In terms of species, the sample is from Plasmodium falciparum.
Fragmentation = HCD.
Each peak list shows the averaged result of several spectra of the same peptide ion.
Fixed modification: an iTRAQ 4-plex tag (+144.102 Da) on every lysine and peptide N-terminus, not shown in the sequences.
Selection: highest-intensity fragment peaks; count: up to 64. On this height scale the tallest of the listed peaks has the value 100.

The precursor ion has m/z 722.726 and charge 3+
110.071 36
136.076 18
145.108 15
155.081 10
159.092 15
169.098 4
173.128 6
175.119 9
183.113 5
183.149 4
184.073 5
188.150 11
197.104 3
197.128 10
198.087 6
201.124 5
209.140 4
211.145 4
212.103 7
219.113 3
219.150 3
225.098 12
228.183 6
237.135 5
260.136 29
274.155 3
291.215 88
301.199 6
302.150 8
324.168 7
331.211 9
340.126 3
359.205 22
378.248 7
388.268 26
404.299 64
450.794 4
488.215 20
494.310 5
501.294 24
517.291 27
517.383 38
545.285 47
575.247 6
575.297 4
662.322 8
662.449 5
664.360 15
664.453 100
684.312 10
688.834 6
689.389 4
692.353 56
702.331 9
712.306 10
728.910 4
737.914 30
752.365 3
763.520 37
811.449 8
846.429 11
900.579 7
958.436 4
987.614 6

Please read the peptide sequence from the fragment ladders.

At charge 3+, a precursor m/z of 722.726 gives a neutral mass of 2165.156 Da.

Start at 19.018 (water plus a proton) and follow the y series from the C-terminus:
y1 291.215: +272.197 = K(+144.10)
y2 404.299: +113.084 = L/I
y3 517.383: +113.084 = L/I
y4 664.453: +147.070 = F
y5 763.520: +99.067 = V
y6 900.579: +137.059 = H
y7 987.614: +87.035 = S
Spacing between the final y ion and MH+: 1178.55 = a gap (residues unknown)

With a proton (1.007) as the starting point, the b ladder from the N-terminus reads:
b1 260.136: +259.129 = D with the terminal +144.10
b2 359.205: +99.069 = V
b3 545.285: +186.080 = W
b4 692.353: +147.068 = F
b6 846.429: +154.076 = maybe G + P; order not shown

b 846.429 plus y 987.614 differs from the neutral mass plus two protons by 333.13 = maybe M(+15.99) + W; order not shown

From these steps alone: DVWF{154.076}{333.13}SHVFLLK. L is written for L/I.

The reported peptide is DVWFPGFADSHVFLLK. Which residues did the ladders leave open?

PG accounts for the 154.076 gap (calc. 154.074).
FAD accounts for the 333.13 gap (calc. 333.132).
Its calculated mass is 2165.155 Da, and the precursor gives 2165.156.

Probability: 0.99
Ion assignments: y4 = 664.453 | y1 = 291.215 | y2 = 404.299 | b4 = 692.353 | b3 = 545.285 | y3 = 517.383 | y5 = 763.520 | Imm-H = 110.071 | y12^2 = 737.914 | b1 = 260.136 | a3 = 517.291 | b2 = 359.205 | int(PGFAD) = 488.215 | a4 = 664.360 | intact tag = 145.108 | Imm-W = 159.092 | int(SH) = 225.098 | b6 = 846.429 | int(PG) = 155.081 | b11^2 = 702.331 | a2 = 331.211 | int(FPG) = 302.150 | y13^2 = 811.449 | int(SHV) = 324.168 | y6 = 900.579 | int(PGFADS) = 575.247 | y7 = 987.614 | y7^2 = 494.310 | int(HV) = 237.135 | y11^2 = 689.389 | y12-H2O^2 = 728.910 | y6^2 = 450.794 | int(HV-CO) = 209.140 | int(SH-CO) = 197.104 | int(DSH) = 340.126 | int(FA) = 219.113